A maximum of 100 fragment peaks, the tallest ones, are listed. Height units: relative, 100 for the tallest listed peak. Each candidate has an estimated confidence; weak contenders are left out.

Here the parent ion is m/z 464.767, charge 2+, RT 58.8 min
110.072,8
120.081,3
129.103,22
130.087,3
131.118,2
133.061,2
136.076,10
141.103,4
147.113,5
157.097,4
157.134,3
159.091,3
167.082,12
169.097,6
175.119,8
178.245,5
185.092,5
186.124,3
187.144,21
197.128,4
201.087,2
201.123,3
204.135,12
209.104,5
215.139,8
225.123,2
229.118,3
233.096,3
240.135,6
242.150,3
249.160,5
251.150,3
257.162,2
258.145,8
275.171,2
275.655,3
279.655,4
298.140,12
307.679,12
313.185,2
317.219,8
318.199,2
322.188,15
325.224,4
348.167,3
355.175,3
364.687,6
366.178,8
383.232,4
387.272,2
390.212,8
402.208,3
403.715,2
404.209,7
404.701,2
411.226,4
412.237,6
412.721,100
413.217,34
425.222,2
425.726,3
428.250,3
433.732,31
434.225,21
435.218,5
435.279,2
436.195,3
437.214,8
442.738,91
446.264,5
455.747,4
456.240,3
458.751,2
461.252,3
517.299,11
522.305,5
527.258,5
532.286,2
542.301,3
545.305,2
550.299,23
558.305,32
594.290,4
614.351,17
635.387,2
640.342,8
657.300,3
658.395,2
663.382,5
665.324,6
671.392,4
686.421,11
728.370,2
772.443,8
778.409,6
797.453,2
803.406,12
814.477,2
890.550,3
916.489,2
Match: GVTLPAWGK
Certainty: 90%
Other candidates: none
Modifications: none | Elemental formula: C44H69N11O11 | Monoisotopic mass: 927.5178 Da | Matched intensity: 15% | Cleavages seen: 7 of 8 | Measured neutral mass: 927.519 Da
Assigned peaks:
| m/z | ion |
|---|---|
| 558.305 | y5 |
| 129.103 | a2 |
| 204.135 | y2 |
| 390.212 | y3 |
| 772.443 | y7 |
| 258.145 | b3 |
| 240.135 | b3-H2O |
| 147.113 | y1 |
| 671.392 | y6 |
| 279.655 | y5²⁺ |
| 157.097 | b2 |
| 130.087 | y1-NH3 |
| 461.252 | y4 |
| 186.124 | y2-H2O |
| 159.091 | immonium W |
Apparently also in the isolation window: IAHLDIDPAEIGK, 3+, precursor 464.59. Ions: y3 317.219, b3 322.188, y4 446.264, y5 517.299, b5 550.299, y6 614.351, b6 663.382, b7 778.409

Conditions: Origin (species): Moorella thermoacetica ATCC 39073. Sample conditions: strain: ATCC 39073. The proteins were cleaved with trypsin. Measured on Orbitrap Fusion Lumos (HCD).